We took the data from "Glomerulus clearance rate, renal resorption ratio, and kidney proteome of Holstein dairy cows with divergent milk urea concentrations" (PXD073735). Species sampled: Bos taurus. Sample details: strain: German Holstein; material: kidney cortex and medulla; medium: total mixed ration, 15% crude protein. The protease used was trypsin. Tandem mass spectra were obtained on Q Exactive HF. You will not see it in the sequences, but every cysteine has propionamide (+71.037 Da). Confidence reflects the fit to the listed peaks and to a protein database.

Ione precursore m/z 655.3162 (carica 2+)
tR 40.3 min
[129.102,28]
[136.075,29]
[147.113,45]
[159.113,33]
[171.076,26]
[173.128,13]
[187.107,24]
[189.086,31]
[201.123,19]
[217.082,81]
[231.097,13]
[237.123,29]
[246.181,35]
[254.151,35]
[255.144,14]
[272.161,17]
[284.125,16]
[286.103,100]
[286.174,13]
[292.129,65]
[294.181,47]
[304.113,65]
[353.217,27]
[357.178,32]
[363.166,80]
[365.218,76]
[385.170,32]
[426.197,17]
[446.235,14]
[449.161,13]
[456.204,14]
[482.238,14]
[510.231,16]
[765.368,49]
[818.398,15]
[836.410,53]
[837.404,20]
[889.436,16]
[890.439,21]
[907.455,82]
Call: TDSVAAATEW(diox)VK (85%)
Molecular formula: C56H88N14O22
Calculated mass: 1308.6198 Da
Error: -1.5 ppm
Cleavages seen: 6 of 11
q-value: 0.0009
Source protein: Retinol dehydrogenase 16 (all-trans) (RDH16, A0A3Q1N166)
Protein positions: 110-121
Taxon: Bos taurus
Fragment ions: 147.11 y1+, 246.18 y2+, 836.41 y7+, 907.46 y8+, 217.08 b2+, 304.11 b3+, 129.10 y1-H2O+, 818.40 y7-H2O+, 889.44 y8-H2O+, 286.10 b3-H2O+, 385.17 b4-H2O+, 456.20 b5-H2O+, 189.09 a2+, 159.11 int(SV-CO), 187.11 int(SV), 231.10 int(TE)